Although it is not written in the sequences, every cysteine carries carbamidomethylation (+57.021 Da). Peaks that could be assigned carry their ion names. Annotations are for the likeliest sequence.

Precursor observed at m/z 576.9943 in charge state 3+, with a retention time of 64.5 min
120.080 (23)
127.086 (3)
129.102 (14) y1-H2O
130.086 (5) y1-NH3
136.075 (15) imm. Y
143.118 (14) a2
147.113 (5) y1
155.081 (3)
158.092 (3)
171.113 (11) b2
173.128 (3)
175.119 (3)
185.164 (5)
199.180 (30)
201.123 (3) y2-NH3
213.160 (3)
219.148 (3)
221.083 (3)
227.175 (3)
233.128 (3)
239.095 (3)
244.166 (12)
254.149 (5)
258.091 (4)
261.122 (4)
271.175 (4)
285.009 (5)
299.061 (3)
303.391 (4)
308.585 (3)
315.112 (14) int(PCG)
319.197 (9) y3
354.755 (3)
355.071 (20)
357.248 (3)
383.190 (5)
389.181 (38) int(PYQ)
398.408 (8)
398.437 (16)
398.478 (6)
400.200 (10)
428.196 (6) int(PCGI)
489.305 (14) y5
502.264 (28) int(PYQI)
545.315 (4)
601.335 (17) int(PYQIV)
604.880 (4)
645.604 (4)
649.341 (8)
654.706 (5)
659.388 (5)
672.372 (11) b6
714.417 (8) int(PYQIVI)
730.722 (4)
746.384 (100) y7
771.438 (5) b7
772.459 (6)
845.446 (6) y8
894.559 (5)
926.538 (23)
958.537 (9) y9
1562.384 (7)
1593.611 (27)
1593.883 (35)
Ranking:
1) VAPYQIVIVPCGITAK, 0.99
Mass error: -1.9 ppm | Share of listed intensity explained: 49% | Cleavages seen: 8 of 15 | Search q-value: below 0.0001 | Protein match: Proline--tRNA ligase (A0A3Q0KMZ1) | Residues whose order the peaks leave open: V1-A2, P3-I6, P10-C11, G12-I13, T14-A15

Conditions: Taxonomy: Schistosoma mansoni. Sample conditions: material: esophageal fragment of adult worm; time: adult, 45 days after mouse infection. Digestion protease: trypsin. Acquired on Q Exactive HF.